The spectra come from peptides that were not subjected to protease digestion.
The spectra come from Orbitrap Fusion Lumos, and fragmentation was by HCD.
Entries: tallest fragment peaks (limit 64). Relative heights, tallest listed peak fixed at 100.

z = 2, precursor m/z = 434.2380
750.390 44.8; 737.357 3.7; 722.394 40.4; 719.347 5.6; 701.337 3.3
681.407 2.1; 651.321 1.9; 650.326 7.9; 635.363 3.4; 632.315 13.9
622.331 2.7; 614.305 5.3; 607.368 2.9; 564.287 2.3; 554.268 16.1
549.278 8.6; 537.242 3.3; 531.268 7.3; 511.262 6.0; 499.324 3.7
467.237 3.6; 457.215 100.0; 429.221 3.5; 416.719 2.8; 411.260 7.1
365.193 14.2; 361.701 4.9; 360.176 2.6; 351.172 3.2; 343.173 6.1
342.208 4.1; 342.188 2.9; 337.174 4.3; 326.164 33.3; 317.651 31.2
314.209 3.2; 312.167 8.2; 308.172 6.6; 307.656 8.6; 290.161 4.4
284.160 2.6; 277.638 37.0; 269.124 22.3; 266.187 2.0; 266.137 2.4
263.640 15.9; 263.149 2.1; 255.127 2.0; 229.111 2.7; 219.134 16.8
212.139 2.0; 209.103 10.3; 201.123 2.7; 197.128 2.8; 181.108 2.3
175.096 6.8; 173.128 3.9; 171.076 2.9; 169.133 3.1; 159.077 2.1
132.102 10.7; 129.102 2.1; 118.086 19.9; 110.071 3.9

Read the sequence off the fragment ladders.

The precursor appears at m/z 434.2380 with charge 2+; its neutral mass is 866.461 Da.

With water plus a proton (19.018) as the starting point, the y ladder from the C-terminus reads:
y1 118.086: +99.068 = V
y3 314.209: +196.123 = a mass that would fit P + V
y4 411.260: +97.051 = P
y6 681.407: +270.147 = a mass that would fit N + R
Gap from the last y ion to MH+: 186.06 = a mass that would fit W, or A + D, or E + G

Reading from the N-terminal end, the b series starts at a proton (1.007):
b ion 343.173: +342.166 = a mass that would fit R + W
b ion 457.215: +114.042 = N
b ion 554.268: +97.053 = P
b ion 651.321: +97.053 = P
b ion 750.390: +99.069 = V
From the final b ion to the whole peptide (MH+ minus water): 99.07 = V

Given the precursor mass, the b ion at 343.173 and the y ion at 681.407 break bonds that are 156.10 apart: R

Together the steps give [186.06 Da]RNPPVV, with each open stretch written as its mass.

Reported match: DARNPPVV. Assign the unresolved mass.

186.06: DA, 186.064 by calculation
Its calculated mass is 866.461 Da, and the precursor gives 866.461.

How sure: firm
Assigned peaks:
457.215,b4
750.390,b7
722.394,a7
277.638,b5++
326.164,b6++
317.651,b6-NH3++
269.124,b5-NH3++
118.086,y1
554.268,b5
411.260,y4
343.173,b3
429.221,a4
537.242,b5-NH3
314.209,y3
169.133,int(PV-CO)
342.188,int(ARN)
197.128,int(PV)
229.111,b4++
159.077,a2
681.407,y6
651.321,b6